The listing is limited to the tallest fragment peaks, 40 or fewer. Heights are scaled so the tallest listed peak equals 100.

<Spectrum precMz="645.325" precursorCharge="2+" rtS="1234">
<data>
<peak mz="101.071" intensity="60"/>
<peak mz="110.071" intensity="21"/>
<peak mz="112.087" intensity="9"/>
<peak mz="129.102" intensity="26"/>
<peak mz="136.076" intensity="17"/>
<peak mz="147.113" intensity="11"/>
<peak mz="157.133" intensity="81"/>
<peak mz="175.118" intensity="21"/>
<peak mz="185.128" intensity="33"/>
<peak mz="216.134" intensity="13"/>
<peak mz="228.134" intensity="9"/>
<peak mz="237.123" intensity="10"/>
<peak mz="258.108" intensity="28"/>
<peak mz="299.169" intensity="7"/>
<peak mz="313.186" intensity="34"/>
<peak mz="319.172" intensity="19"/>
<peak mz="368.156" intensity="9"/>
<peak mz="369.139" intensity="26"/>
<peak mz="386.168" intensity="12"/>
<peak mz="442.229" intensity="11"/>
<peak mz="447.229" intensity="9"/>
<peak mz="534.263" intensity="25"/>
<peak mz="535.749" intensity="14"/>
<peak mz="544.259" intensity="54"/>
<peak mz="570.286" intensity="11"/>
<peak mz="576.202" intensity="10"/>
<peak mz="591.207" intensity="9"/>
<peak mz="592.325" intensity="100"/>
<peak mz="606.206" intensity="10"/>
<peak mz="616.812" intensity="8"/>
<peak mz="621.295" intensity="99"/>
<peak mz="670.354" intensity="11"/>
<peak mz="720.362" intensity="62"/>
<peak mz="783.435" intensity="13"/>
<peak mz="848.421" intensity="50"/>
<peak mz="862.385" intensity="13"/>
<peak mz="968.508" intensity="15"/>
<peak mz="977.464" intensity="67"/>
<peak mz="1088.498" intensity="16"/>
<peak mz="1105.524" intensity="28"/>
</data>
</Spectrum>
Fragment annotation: y1 175.118 | y3 319.172 | y4 447.229 | y5 534.263 | y6 621.295 | y7 720.362 | y8 848.421 | y9 977.464 | y10 1105.524 | b2 185.128 | b3 313.186 | b4 442.229 | b5 570.286 | y10-NH3 1088.498 | y10-H2O 2+ 544.259 | a2 157.133 | internal QV 228.134 | internal QE 258.108 | internal QEQ-H2O 368.156 | internal QEQ 386.168 | imm. Q 101.071 | imm. R-NH3 112.087
Interpretation: AIQEQVSSQGSR
Estimated confidence: almost certain, 99%
Modifications: none; Formula: C51H88N18O21

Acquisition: The biological material was derived from Homo sapiens. Experimental condition: material: serum antibodies; clinical group: pemphigus; extract: desmoglein affinity-purified (bound) fraction; method: LC-MS/MS, Q Exactive Plus. The peptide ions were fragmented by HCD.